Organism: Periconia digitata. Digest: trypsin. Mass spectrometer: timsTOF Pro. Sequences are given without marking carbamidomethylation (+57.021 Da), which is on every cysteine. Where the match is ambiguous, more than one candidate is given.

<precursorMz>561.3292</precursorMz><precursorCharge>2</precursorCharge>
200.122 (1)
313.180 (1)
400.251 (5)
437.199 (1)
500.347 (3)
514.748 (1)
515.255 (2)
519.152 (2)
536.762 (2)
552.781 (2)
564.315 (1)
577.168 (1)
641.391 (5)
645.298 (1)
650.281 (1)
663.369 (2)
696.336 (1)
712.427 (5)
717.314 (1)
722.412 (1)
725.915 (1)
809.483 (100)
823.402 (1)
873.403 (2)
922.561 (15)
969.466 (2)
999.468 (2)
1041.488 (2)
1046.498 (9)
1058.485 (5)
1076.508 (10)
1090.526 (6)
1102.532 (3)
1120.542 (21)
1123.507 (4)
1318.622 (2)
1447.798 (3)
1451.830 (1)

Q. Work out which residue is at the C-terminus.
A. Lysine, written K.

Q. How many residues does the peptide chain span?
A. A total of 11 residues.

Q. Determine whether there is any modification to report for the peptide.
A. Nope.

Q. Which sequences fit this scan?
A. {"AQIPALQPGVK": "confident"}

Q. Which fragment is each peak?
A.
b_3+ 313.180
y_4+ 400.251
y_6+ 641.391
y_7+ 712.427
b_7+ 722.412
y_8+ 809.483
y_9+ 922.561